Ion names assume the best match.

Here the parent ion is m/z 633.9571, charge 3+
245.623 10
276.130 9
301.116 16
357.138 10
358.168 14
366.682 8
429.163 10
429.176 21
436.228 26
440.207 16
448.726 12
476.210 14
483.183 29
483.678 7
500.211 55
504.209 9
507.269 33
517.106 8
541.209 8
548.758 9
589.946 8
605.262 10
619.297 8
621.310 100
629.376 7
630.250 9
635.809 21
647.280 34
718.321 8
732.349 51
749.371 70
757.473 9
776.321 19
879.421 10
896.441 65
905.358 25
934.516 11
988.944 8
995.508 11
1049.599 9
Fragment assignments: 436.228: y3 +NFR | 507.269: y4 +A | 621.310: y5 +N | 749.371: y6 +Q | 896.441: y7 +F | 448.726: y7²⁺ | 995.508: y8 +V | 301.116: b2 +(+57.02)-NE | 429.176: b3 +Q | 500.211: b4 +A | 647.280: b5 +F | 776.321: b6 +E | 905.358: b7 +E | 245.623: y4-NH3²⁺ | 732.349: y6-NH3 | 879.421: y7-NH3 | 440.207: y7-NH3²⁺ | 483.183: b4-NH3 | 630.250: b5-NH3
Ranked matches:
  (+57.02)-NEQAFEEVFQNANFR, probability 70%
  something unlisted, probability 30%

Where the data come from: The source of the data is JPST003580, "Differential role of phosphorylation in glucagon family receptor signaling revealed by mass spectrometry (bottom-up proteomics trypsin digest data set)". Species sampled: Homo sapiens. Conditions of this sample: strain: FreeStyle 293-F; material: cells; treatment: biotinylated GCGR antagonist; dose: 1 µM; time: 10 min. Protein digestion was performed with trypsin.